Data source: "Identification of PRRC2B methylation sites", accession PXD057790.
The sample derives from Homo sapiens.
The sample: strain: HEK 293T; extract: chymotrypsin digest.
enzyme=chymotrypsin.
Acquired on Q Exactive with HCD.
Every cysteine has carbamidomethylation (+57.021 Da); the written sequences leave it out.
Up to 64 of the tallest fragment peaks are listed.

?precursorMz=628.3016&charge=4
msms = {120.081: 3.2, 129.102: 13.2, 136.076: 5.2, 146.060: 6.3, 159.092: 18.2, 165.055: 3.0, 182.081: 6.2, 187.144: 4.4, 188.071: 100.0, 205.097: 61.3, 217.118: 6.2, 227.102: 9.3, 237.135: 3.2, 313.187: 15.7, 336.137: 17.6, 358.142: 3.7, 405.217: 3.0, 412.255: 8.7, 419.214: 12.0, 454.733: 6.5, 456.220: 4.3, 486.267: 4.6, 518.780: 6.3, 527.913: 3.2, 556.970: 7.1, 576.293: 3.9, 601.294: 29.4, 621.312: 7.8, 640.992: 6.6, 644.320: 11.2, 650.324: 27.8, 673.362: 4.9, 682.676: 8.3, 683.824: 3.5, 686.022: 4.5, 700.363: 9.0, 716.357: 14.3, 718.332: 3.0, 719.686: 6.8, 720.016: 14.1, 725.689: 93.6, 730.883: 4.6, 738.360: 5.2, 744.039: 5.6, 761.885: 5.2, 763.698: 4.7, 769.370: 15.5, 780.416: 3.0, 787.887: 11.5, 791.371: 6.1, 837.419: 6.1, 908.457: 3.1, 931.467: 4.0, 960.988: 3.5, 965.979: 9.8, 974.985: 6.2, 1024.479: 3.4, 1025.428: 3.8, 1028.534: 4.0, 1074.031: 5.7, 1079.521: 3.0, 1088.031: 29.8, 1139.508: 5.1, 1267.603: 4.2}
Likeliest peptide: IRTDDVHAKDNTRPGANSPEMW - very high
Calculated monoisotopic mass: 2509.1768 Da
Error: +0.2 ppm
Backbone bonds with an ion: 13 of 21
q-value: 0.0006
Species: Homo sapiens
Measured neutral mass: 2509.177 Da
Specificity: one end was not made by the enzyme
Stretches of unproven order: I1-D4, N11-R13, P14-N17
Peak assignments: 159.09 -> imm W, 205.10 -> y1, 227.10 -> internal-PE, 237.14 -> internal-VH, 336.14 -> y2, 358.14 -> internal-PEM, 419.21 -> b7(2+), 454.73 -> b8(2+), 486.27 -> b4, 518.78 -> b9(2+), 576.29 -> b10(2+), 601.29 -> b5, 621.31 -> b17(3+), 650.32 -> b18(3+), 682.68 -> b19(3+), 700.36 -> b6, 725.69 -> b20(3+), 761.89 -> b13(2+), 769.37 -> b21(3+), 837.42 -> b7, 908.46 -> b8, 931.47 -> b17(2+), 965.98 -> b18-H2O(2+), 974.99 -> b18(2+), 1079.52 -> b20-NH3(2+), 1088.03 -> b20(2+)